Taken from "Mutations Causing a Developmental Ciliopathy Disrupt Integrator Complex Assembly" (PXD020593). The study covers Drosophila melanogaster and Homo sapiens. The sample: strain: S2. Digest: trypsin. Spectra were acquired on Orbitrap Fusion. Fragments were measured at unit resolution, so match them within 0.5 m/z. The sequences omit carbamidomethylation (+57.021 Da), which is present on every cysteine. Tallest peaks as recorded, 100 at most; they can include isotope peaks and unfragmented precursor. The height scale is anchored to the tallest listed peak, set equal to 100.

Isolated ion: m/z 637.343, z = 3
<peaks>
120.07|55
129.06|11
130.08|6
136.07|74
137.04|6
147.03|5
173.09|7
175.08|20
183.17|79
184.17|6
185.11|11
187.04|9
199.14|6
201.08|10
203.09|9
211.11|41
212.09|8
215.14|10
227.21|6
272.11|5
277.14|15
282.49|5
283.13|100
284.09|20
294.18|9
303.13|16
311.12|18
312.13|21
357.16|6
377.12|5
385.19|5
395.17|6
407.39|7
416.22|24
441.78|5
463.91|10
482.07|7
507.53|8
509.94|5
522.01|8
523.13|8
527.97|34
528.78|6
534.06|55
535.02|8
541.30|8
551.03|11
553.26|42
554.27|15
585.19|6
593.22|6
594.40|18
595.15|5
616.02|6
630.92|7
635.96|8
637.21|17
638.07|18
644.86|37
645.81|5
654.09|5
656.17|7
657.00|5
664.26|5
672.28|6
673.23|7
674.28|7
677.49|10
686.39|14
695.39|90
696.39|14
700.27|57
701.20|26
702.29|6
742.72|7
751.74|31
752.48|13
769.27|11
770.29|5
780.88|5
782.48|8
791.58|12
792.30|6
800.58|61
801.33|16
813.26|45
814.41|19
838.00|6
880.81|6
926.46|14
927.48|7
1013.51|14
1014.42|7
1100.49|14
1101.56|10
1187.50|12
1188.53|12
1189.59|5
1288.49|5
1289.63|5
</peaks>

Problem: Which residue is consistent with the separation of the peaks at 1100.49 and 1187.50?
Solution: The two peaks differ by 87.01; this matches serine (S), residue mass 87.03.

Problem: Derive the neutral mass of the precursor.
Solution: 1909.007 Da, from (m/z − 1.00728) × 3.

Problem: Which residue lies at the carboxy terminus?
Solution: Arginine (R)

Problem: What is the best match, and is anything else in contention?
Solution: YFPLTTSSSILFHLQR - very strong

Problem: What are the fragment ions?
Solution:
175.08: y1 +R
303.13: y2 +Q
416.22: y3 +L
553.26: y4 +H
277.14: y4++
700.27: y5 +F
813.26: y6 +L
407.39: y6++
926.46: y7 +I
1013.51: y8 +S
1100.49: y9 +S
551.03: y9++
1187.50: y10 +S
594.40: y10++
644.86: y11++ +T
695.39: y12++ +T
751.74: y13++ +L
800.58: y14++ +P
534.06: y14+++
311.12: b2 +YF
686.39: y12-H2O++
791.58: y14-H2O++
792.30: b7-H2O
283.13: a2
463.91: y7++ or y12+++
120.07: Imm-F
136.07: Imm-Y
554.27: y4 isotope
701.20: y5 isotope
814.41: y6 isotope
927.48: y7 isotope
1014.42: y8 isotope
1101.56: y9 isotope
1188.53: y10 isotope

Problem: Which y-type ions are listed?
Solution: y1, y2, y3, y4, y5, y6, y7, y8, y9, y10, y11, y12, y13 and y14.

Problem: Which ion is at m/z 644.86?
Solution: That peak, m/z 644.86, is y11++: the last 11 residues (TSSSILFHLQR), charge 2+.

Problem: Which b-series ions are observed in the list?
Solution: b2.

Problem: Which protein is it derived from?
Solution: Protein asunder (Asun, Q9VEX5, Drosophila melanogaster), residues 458 to 473.